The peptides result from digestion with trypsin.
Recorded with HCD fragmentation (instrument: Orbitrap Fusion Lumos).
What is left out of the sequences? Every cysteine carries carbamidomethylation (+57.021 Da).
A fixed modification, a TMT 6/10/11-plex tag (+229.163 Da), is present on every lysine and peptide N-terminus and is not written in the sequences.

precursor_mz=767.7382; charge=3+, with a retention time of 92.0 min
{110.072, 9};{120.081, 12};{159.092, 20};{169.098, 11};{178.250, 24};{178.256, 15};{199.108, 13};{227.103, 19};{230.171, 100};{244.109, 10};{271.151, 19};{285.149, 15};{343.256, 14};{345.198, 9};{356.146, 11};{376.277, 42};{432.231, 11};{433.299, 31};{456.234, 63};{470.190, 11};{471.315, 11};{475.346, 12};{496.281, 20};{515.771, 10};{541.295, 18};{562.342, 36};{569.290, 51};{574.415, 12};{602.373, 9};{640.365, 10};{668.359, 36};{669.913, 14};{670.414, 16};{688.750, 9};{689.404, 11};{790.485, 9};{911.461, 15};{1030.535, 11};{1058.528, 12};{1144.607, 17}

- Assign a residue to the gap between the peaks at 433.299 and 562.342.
  Difference 129.043, in line with glutamate (E) (residue mass 129.043).

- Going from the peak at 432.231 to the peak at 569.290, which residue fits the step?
  Between the peaks lies a gap of 137.059, matching histidine (H), for which the residue mass is 137.059.

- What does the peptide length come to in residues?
  It has 16 residues.

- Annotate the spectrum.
    110.07 imm(H)
  120.08 imm(F)
  159.09 imm(W)
  199.11 int PE-CO
  227.10 int PE
  230.17 cleaved tag
  244.11 int WG
  285.15 b3^2
  345.20 b1
  356.15 int PEE
  376.28 y1
  432.23 b2
  433.30 y2
  456.23 b6^2
  470.19 int PEEN
  515.77 y7-NH3^2
  541.30 a3
  562.34 y3
  569.29 b3
  640.37 a4
  668.36 b4
  911.46 b6
  1030.54 y7-NH3
  1058.53 b7
  1144.61 y8

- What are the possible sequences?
  DSHVWGFVPEENIEGK
Certainty: 0.99

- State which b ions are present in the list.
  b1, b2, b3, b4, b6 and b7.

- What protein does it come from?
  Signal peptidase I (Dhaf_3289, B8G2F7), residues 143 to 158.

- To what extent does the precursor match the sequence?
  Theoretical m/z = 767.7354, thus error = +3.7 ppm.

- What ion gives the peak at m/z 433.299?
  mz=433.299; ion=y2; description=the last 2 residues (GK), charge 1+